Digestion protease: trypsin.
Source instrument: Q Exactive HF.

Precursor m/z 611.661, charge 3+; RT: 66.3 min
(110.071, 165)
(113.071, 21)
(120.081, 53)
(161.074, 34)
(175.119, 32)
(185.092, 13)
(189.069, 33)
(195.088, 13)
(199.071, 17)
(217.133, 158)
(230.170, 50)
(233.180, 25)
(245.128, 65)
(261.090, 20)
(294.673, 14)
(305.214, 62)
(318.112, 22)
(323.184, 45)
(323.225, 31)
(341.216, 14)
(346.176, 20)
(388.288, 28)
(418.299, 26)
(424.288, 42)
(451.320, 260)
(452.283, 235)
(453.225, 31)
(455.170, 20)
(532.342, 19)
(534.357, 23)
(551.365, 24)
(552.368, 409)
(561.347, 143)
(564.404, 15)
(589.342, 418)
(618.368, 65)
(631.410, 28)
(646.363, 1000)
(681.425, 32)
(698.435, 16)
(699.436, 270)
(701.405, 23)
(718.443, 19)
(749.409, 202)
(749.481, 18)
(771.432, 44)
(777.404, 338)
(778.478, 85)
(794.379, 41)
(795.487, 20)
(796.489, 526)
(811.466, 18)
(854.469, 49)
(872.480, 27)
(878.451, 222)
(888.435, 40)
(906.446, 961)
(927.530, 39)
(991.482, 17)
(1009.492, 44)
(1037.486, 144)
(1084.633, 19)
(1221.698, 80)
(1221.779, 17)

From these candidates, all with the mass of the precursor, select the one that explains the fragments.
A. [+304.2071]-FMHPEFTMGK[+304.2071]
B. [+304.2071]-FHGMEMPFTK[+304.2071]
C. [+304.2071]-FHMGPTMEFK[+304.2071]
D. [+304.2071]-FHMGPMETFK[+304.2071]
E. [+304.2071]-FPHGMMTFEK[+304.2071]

B, sequence [+304.2071]-FHGMEMPFTK[+304.2071].

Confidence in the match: very high
Identified fragments: 646.36 (b3), 906.45 (b5), 796.49 (y4), 589.34 (b2), 552.37 (y2), 777.40 (b4), 699.44 (y3), 451.32 (y1), 452.28 (b1), 878.45 (a5), 749.41 (a4), 110.07 (immonium H), 217.13 (internal-PF-CO), 1037.49 (b6), 561.35 (a2), 778.48 (y4-H2O), 618.37 (a3), 245.13 (internal-PF), 305.21 (intact tag), 120.08 (immonium F), 1009.49 (a6), 424.29 (a1), 888.44 (b5-H2O), 927.53 (y5), 161.07 (internal-GM-CO), 189.07 (internal-GM), 681.43 (y3-H2O), 534.36 (y2-H2O), 318.11 (internal-GME), 455.17 (internal-HGME), 261.09 (internal-ME), 346.18 (internal-PFT), 341.22 (y3-H2O²⁺), 195.09 (internal-HG)